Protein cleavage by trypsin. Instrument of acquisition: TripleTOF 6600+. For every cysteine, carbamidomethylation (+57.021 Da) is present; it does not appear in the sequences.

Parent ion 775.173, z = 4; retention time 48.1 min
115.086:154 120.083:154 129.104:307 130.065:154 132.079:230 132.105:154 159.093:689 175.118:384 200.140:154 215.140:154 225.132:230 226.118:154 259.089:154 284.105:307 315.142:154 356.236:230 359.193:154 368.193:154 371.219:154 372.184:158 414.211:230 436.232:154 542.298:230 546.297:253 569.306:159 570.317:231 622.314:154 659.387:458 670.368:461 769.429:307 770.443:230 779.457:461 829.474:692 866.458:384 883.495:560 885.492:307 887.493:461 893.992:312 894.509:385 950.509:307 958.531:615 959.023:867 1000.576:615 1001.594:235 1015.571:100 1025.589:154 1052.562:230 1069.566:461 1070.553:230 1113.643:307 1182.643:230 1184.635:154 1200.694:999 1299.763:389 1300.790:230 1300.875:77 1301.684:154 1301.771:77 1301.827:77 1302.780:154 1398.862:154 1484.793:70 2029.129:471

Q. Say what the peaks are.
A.
  175.118 y1
  546.297 y4
  659.387 y5
  887.493 y7
  1000.576 y8
  1113.643 y9
  1200.694 y10
  1299.763 y11
  829.474 y15²⁺
  893.992 y16²⁺
  958.531 y17²⁺
  2029.129 y18
  356.236 b3
  542.298 b4
  670.368 b5
  769.429 b6
  883.495 b7
  1069.566 b8
  1182.643 b9
  770.443 y14-NH3²⁺
  885.492 y16-NH3²⁺
  225.132 b2-H2O
  226.118 b2-NH3
  866.458 b7-NH3
  359.193 TGTV internal
  414.211 NLW internal
  159.093 imm. W

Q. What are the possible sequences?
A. KNLWQVNWLEETGTVVSLILDIENKR [almost certain, 99%]

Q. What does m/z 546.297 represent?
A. It is y4 at m/z 546.297: the last 4 residues (ENKR), charge 1+.

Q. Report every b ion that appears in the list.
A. b3, b4, b5, b6, b7, b8 and b9.

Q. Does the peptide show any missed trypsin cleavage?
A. 2 found, after K1 and K25.